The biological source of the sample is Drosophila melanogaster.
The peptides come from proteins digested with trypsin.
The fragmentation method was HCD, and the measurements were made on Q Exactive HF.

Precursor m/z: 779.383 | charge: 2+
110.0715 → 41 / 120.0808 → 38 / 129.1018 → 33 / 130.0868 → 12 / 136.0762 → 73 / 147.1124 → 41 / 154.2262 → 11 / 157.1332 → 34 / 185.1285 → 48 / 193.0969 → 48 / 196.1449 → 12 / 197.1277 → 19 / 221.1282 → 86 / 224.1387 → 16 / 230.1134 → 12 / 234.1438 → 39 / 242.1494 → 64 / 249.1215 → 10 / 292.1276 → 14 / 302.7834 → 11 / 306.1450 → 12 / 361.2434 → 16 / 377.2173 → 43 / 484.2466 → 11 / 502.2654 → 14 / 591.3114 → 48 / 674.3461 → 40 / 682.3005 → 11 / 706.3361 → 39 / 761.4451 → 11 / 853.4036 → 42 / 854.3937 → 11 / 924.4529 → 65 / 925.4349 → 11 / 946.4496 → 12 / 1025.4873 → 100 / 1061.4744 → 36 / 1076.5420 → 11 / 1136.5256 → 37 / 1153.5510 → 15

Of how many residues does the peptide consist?
Number of residues: 14.

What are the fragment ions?
* 120.08 = immonium F
* 129.10 = y1-18
* 130.09 = y1-17
* 136.08 = immonium Y
* 147.11 = y1
* 157.13 = a2
* 185.13 = b2
* 224.14 = b3-18
* 230.11 = internal QT
* 234.14 = y2
* 242.15 = b3
* 292.13 = internal YQ
* 591.31 = y5
* 706.34 = y6
* 853.40 = y7
* 1025.49 = y9
* 1136.53 = y10-17
* 1153.55 = y10

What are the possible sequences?
LAGYQTAFDTQQSK (confident, 99%)